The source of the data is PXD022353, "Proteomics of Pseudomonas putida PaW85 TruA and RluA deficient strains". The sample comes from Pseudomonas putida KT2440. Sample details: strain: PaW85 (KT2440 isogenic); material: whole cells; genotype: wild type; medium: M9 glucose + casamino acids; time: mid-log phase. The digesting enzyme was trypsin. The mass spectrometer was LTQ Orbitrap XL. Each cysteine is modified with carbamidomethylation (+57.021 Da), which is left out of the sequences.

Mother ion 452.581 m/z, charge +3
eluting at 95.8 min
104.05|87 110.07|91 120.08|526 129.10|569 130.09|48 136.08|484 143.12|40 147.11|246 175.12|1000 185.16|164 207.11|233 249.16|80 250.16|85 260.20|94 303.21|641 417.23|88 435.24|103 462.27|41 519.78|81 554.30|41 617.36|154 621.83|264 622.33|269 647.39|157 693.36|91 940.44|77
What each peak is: F immonium at 120.08, Y immonium at 136.08, a2 at 143.12, y1 at 175.12, y2 at 303.21, y7^2+ at 462.27, y8^2+ at 519.78, y10^2+ at 621.83, y10^2+ isotope at 622.33, y5 at 647.39
Suggested sequence: LGFDYIKTDKR (prob. 0.99)
PTMs: none
Calculated monoisotopic mass: 1354.7245 Da
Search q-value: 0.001
Protein: Branched-chain-amino-acid aminotransferase (ilvE, Q88H54)
Protein positions: 11-21
Organism: Pseudomonas putida
Neutral mass: 1354.721 Da